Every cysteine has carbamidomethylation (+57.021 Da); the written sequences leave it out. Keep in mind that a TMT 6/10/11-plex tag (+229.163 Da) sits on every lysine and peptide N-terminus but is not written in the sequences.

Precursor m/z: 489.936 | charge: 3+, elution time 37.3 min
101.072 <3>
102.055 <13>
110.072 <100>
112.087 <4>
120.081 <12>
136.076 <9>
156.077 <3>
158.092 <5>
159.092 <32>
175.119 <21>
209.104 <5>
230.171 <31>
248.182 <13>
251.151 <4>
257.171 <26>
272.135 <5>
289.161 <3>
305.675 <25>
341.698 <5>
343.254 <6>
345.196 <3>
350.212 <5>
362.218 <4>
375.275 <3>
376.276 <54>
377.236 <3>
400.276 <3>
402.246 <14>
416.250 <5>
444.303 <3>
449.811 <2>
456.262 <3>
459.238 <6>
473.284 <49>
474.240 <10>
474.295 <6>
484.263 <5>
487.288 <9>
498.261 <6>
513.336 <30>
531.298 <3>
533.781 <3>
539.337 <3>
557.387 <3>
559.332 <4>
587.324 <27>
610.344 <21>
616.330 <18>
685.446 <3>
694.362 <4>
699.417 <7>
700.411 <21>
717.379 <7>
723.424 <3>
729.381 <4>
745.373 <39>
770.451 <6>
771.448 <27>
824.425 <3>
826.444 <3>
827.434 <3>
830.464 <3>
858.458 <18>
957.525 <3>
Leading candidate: WAEELHALNR, 0.99
PTMs: only the fixed ones; Molecular formula: C63[13C]4H103N18[15N]O18; Explained intensity: 58%; Cleavages seen: 9 of 9; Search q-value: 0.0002; Neutral mass: 1466.786 Da; Residues whose order the peaks leave open: none
Interpreted peaks:
mz,ion
110.072,immonium H
473.284,y4
745.373,b4
159.092,immonium W
230.171,tag ion
305.675,y5^2
610.344,y5
175.119,y1
858.458,b5
616.330,b3
402.246,y3
102.055,immonium E
487.288,b2
717.379,a4
498.261,b6^2
158.092,y1-NH3
209.104,internal HA
416.250,b1
484.263,prec-NH3^3
272.135,y2-NH3
112.087,immonium R-NH3
251.151,internal LH
362.218,y6^2
830.464,a5
289.161,y2
723.424,y6
533.781,b7^2
456.262,y4-NH3
Looks chimeric with: DEIIAWHK (3+, m/z 490.62): y1 376.276, b2 474.240, y2 513.336, b3 587.324, y3 699.417, b4 700.411, y4 770.451, b5 771.448, b6 957.525

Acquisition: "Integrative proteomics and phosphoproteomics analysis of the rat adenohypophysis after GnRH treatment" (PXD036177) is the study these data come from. organism=Rattus norvegicus. Recorded for this sample: material: adenohypophysis; multiplexed conditions: negative control and GnRH (gonadorelin) treated. Enzymatic digestion was performed using trypsin. Mass spectrometer Q Exactive HF, fragmentation HCD.